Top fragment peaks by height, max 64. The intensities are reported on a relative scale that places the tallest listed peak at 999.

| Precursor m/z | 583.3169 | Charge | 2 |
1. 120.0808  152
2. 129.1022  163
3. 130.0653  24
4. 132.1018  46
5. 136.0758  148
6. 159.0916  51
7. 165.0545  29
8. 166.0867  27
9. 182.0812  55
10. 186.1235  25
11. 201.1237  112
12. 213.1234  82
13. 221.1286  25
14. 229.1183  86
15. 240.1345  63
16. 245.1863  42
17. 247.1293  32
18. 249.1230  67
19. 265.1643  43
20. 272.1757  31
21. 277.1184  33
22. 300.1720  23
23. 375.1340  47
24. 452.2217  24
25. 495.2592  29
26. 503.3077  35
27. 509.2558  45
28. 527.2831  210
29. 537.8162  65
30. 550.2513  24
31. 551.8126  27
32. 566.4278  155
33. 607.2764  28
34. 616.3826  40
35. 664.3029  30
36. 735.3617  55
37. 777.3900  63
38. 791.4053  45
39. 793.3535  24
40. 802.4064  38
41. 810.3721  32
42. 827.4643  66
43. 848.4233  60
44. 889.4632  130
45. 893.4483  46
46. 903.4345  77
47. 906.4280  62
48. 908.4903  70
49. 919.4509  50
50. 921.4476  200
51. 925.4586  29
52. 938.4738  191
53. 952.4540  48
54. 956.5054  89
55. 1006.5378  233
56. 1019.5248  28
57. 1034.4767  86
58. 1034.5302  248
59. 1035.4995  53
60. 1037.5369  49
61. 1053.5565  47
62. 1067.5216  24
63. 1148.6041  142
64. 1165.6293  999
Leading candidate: KEYEGKWLL, 99%
Modified residues: none; Elemental formula: C56H84N12O15; Calculated mass: 1164.6179 Da; Mass error: +1.1 ppm; Share of listed intensity explained: 47%; Bond coverage: 7 of 8; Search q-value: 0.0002; From protein: Ubiquitin carboxyl-terminal hydrolase 1 (USP1, O94782); Measured neutral mass: 1164.619 Da
Ions assigned: 132.1018 y1 +L; 245.1863 y2 +L; 616.3826 y5 +GKW; 908.4903 y7 +YE; 1037.5369 y8 +E; 550.2513 b4; 607.2764 b5 +G; 735.3617 b6 +K; 921.4476 b7 +W; 1034.5302 b8 +L; 1019.5248 y8-18; 240.1345 b2-18; 903.4345 b7-18; 452.2217 b7-18^2; 509.2558 b8-17^2; 893.4483 a7; 1006.5378 a8; 1165.6293 p; 136.0758 imm(Y); 159.0916 imm(W)

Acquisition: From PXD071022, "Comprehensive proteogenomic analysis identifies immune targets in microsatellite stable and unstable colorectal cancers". Sampled organism(s): Homo sapiens. Sample conditions: material: primary tumor tissue (large intestine); clinical group: colorectal adenocarcinoma; extract: HLA class I peptides (W6/32 immunoprecipitation). Protease: none. Spectra from Orbitrap Ascend.